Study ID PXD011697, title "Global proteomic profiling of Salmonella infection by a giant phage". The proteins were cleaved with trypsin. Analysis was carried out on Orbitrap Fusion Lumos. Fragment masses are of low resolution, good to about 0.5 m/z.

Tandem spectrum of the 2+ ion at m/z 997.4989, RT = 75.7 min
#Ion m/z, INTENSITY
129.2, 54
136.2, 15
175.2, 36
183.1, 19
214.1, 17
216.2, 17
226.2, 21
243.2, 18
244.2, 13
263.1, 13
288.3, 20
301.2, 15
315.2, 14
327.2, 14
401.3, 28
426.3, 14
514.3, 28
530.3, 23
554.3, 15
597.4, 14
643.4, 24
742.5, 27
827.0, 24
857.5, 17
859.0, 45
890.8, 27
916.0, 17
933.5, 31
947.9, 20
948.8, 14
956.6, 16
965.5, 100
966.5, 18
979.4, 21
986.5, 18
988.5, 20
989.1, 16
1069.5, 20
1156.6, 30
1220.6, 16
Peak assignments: y1 (175.2), y2 (288.3), y3 (401.3), y4 (530.3), y5 (643.4), y6 (742.5), y7 (857.5), y8 (986.5), y10 (1220.6), y14^2 (827.0), y16^2 (947.9), b2 (214.1), b5 (514.3), precursor-18^2 (988.5)
ID: VNKGDM(+15.99)LSM(+15.99)EDVLEILR, probability 0.99
PTMs: oxidation on M6 and oxidation on M9
Chemical formula: C83H144N22O30S2
Calculated mass: 1992.9860 Da
Precursor mass error: -1.4 ppm
Intensity explained: 34%
Bonds covered: 13 of 16
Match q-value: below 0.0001
Measured neutral mass: 1992.983 Da